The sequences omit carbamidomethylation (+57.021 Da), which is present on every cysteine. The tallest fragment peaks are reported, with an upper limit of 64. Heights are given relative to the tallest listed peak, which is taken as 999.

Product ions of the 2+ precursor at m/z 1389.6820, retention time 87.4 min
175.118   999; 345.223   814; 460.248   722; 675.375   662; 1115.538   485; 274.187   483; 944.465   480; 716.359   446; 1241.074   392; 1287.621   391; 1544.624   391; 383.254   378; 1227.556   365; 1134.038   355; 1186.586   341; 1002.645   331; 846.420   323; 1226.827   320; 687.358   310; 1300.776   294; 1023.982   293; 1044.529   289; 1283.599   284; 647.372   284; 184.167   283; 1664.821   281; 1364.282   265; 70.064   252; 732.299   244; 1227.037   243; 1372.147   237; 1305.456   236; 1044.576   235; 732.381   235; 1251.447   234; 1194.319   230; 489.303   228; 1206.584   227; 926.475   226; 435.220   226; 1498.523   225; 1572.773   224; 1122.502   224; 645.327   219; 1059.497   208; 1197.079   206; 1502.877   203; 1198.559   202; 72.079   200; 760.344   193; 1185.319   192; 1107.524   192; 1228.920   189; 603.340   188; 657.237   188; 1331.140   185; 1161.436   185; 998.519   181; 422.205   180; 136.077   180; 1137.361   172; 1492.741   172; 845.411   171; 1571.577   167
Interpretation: VLLGEYGPDVYADVTAGNVEANADAVR
Probability correct: 99%
Mods: none; Monoisotopic mass: 2777.3508 Da; Explained intensity: 51%; Bonds covered: 18 of 26; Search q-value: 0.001; Protein: Carbohydrate ABC transporter substrate-binding protein (HFX_2896, I3R8K6); Taxon: Haloferax mediterranei; Cleavage: one end was not made by the enzyme; Residues whose order the peaks leave open: V1-L2, P8-D9, V10-Y11, A12-V14, G17-V19, N22-A23
Marked peaks: y1 (175.12) | y2 (274.19) | y3 (345.22) | y4 (460.25) | y6 (645.33) | y7 (716.36) | y8 (845.41) | y11 (1115.54) | y12 (1186.59) | y13 (1287.62) | y16 (1572.77) | y20^2+ (1023.98) | y22^2+ (1134.04) | y23^2+ (1198.56) | y24^2+ (1227.04) | y25^2+ (1283.60) | b6 (675.38) | b7 (732.38) | b9 (944.47) | b11 (1206.58) | y26-18^2+ (1331.14) | b9-18 (926.48) | a6 (647.37) | P immonium (70.06) | V immonium (72.08) | Y immonium (136.08)

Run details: Species: Haloferax mediterranei ATCC 33500. Experimental condition: strain: R-4 (ATCC 33500); material: membrane fraction (detergent micelles); genotype: wild type; treatment: anaerobic with 50 mM nitrate (denitrifying); time: 6 days anaerobic incubation; medium: 20% salt water with 0.5% yeast extract; extract: Triton X-100 solubilised membrane proteins; method: reversed-phase peptide LC, positive ESI QTOF, Auto MS/MS. Digest: trypsin. The data were collected using CID fragmentation.